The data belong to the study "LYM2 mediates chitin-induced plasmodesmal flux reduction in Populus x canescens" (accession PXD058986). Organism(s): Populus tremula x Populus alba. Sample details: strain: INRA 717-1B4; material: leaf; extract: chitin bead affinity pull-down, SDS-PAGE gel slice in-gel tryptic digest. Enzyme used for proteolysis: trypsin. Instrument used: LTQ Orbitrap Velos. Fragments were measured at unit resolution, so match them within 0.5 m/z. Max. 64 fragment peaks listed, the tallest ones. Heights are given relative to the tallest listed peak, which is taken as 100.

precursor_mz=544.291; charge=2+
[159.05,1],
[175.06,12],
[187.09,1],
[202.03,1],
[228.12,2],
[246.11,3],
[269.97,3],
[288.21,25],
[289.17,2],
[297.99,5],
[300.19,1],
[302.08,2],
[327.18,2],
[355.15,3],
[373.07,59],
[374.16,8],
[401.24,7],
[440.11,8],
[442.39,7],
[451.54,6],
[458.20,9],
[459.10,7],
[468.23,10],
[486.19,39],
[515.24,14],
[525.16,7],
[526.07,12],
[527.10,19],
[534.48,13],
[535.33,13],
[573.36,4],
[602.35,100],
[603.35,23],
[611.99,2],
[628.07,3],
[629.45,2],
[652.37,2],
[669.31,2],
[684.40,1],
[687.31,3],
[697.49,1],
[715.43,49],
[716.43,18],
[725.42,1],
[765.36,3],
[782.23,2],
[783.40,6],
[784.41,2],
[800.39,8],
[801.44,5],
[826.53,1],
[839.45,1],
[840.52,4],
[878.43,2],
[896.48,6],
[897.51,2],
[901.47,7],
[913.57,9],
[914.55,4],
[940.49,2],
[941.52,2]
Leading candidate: ADE[+57.0215]ISNIIR, leaning; or [+57.0215]-ADEISNIIR, doubtful
The site of the modification is ambiguous.
Interpreted peaks, taking the likeliest candidate: y5 at 602.35, b3 at 373.07, y6 at 715.43, b4 at 486.19, y2 at 288.21, y5 M+1 at 603.35, y6 M+1 at 716.43, y4 at 515.24, p-H2O²⁺ at 535.33, y1 at 175.06, b4-H2O at 468.23, b8 at 913.57, a4 at 458.20, b3 M+1 at 374.16, b7 at 800.39, y7 at 901.47, y3 at 401.24, b7-NH3 at 783.40, b8-NH3 at 896.48, b8 M+1 at 914.55, b5 at 573.36, b6 at 687.31, b3-H2O at 355.15, b8-NH3 M+1 at 897.51, b7-NH3 M+1 at 784.41